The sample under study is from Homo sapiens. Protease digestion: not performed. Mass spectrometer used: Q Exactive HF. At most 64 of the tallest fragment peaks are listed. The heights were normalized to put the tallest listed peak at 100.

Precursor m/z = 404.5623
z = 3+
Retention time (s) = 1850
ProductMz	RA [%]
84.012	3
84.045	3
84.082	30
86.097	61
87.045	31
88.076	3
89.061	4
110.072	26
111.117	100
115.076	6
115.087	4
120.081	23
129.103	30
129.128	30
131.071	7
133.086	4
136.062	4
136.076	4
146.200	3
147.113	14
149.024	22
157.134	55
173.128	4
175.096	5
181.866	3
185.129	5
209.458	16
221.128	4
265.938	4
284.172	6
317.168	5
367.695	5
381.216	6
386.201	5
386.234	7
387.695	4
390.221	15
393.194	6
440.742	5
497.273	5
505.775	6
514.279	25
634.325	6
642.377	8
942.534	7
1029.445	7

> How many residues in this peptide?
A total of 10 residues.

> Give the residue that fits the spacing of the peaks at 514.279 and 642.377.
The distance between the peaks is 128.098, which fits the residue mass of lysine (K), 128.095.

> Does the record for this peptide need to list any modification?
No.

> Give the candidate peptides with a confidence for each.
ALFTHKMVHK (almost certain, 99%)

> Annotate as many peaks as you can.
84.08 -> immonium K-NH3; 86.10 -> immonium L/I; 110.07 -> immonium H; 120.08 -> immonium F; 129.10 -> y_1-H2O; 147.11 -> y_1; 157.13 -> a_2; 185.13 -> b_2; 284.17 -> y_2; 390.22 -> y_6^2; 440.74 -> y_7^2; 514.28 -> y_4; 642.38 -> y_5

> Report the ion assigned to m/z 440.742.
m/z 440.742 is assigned as y_7^2, that is, the last 7 residues (THKMVHK), charge 2+.